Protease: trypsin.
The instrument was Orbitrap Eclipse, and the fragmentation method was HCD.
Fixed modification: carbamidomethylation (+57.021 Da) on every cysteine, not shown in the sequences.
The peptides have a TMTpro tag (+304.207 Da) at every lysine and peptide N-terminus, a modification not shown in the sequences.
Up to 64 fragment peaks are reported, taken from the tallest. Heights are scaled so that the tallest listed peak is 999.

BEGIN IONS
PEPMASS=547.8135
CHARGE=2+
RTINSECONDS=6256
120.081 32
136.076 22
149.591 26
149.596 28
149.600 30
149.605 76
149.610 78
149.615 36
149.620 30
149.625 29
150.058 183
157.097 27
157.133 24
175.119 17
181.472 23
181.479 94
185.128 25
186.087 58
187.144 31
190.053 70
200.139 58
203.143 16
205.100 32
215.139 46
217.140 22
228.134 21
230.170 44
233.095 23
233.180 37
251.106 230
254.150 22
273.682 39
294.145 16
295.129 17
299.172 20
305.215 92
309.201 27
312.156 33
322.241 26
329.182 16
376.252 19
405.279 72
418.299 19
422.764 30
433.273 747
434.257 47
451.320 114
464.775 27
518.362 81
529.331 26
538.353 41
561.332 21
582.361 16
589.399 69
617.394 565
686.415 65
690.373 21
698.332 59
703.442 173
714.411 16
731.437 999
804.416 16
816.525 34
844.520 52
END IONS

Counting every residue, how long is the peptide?
Peptide length = 7 residues.

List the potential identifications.
QLANITM (confidence 95%)

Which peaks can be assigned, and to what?
150.058 (y1), 251.106 (y2), 433.273 (b1), 617.394 (b3), 731.437 (b4), 844.520 (b5), 233.095 (y2-H2O), 529.331 (b2-NH3), 714.411 (b4-NH3), 405.279 (a1), 518.362 (a2), 589.399 (a3), 703.442 (a4), 816.525 (a5), 157.133 (int(LA-CO)), 185.128 (int(LA)), 186.087 (int(AN)), 187.144 (int(IT-CO)), 200.139 (int(NI-CO)), 215.139 (int(IT)), 228.134 (int(NI)), 299.172 (int(LAN)), 329.182 (int(NIT)), 305.215 (intact tag)

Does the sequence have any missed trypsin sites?
Missed sites: 0.

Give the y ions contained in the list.
y1 and y2.